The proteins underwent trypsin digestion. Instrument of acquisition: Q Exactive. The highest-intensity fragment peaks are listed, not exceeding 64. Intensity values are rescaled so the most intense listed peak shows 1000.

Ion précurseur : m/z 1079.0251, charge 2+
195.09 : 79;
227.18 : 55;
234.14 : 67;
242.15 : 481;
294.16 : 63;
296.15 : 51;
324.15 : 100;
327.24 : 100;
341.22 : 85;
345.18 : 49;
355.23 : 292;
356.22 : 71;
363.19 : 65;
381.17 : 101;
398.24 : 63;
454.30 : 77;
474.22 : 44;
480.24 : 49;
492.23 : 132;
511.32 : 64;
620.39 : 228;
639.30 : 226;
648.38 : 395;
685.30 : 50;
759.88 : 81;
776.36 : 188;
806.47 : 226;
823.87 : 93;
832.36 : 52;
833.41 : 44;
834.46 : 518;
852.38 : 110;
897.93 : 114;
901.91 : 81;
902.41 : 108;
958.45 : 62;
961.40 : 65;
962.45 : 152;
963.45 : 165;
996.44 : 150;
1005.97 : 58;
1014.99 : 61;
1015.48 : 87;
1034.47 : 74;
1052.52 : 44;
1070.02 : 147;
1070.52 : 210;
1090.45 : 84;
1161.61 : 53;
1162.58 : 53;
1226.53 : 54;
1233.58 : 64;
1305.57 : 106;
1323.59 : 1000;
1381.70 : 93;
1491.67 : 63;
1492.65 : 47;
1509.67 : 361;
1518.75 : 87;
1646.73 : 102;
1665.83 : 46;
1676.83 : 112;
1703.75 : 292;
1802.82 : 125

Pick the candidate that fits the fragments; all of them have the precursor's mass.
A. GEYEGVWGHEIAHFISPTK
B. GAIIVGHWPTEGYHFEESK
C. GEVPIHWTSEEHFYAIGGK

The answer is B, GAIIVGHWPTEGYHFEESK. Match counts for b and y ions: 1 for A, 32 for B and 1 for C.

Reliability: firm, 99%
Labelled peaks:
y11+: 1323.59
b8+: 834.46
b3+: 242.15
b7+: 648.38
y12+: 1509.67
b4+: 355.23
y14+: 1703.75
a7+: 620.39
y5+: 639.30
a8+: 806.47
p-NH3++: 1070.52
y6+: 776.36
b17++: 962.45
y8+: 996.44
p-H2O++: 1070.02
y4+: 492.23
y15+: 1802.82
b16++: 897.93
y14++: 852.38
y15++ 13C: 902.41
y11-H2O+: 1305.57
y13+: 1646.73
int. GHW: 381.17
a4+: 327.24
int. HW: 324.15
b13+: 1381.70
y13++: 823.87
b14+: 1518.75
y17++ 13C: 1015.48
b14++: 759.88
y15++: 901.91
int. GH: 195.09
b5+: 454.30
y2+: 234.14
y3+: 363.19
b6+: 511.32
y12-H2O+: 1491.67
int. VGH: 294.16
y16++: 958.45
y17++: 1014.99
b18++: 1005.97
int. II: 227.18
y10+: 1226.53
b11+: 1161.61
int. HW-CO: 296.15
int. PTEGYH: 685.30
y3-H2O+: 345.18
int. VGHW: 480.24
y12-NH3+: 1492.65
b15+: 1665.83
y4-H2O+: 474.22
b15++: 833.41